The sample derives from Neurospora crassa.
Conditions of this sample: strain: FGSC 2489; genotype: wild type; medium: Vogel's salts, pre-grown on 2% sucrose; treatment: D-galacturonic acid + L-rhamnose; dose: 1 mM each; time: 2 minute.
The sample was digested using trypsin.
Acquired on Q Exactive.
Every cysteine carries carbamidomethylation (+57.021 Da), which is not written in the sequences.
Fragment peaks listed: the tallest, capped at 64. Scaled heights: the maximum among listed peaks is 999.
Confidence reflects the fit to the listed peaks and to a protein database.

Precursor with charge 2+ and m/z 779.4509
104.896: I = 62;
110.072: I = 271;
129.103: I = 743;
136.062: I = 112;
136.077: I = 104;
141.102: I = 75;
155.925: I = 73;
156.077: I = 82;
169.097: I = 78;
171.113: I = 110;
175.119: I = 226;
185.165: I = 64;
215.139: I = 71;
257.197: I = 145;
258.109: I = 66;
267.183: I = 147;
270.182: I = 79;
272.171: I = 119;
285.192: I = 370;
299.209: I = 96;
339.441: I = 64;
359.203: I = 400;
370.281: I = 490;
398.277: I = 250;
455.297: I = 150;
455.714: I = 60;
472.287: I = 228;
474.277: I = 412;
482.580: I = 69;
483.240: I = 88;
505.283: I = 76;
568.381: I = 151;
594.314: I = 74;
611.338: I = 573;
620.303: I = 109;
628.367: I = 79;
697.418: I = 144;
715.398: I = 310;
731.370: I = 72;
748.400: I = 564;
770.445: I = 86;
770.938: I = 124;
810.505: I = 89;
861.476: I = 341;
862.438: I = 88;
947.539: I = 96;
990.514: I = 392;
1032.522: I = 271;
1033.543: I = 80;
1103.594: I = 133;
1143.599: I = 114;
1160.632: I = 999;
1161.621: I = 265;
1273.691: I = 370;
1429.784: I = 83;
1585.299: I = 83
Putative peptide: KGVIGLEIHHGNRK
Confidence: 99%
Could also be: none
Mods: none; Molecular formula: C68H116N24O18; Monoisotopic mass: 1556.8899 Da; Precursor error: -1.7 ppm; Share of listed intensity explained: 72%; Order not fixed by the main ion series: G2-V3, G11-K14
Fragment assignments:
110.072,Imm-H
129.103,y1-H2O
169.097,b2-NH3
171.113,internal IG
257.197,a3
267.183,b3-H2O
270.182,internal GVI
285.192,b3
370.281,a4
398.277,b4
455.297,b5
474.277,y4
568.381,b6
594.314,y5-NH3
611.338,y5
628.367,y11-H2O(2+)
697.418,b7
715.398,y13(2+)
731.370,y6-NH3
748.400,y6
770.445,prec-H2O(2+)
770.938,prec-NH3(2+)
810.505,b8
861.476,y7
990.514,y8
1103.594,y9
1143.599,y10-NH3
1160.632,y10
1273.691,y11
1429.784,y13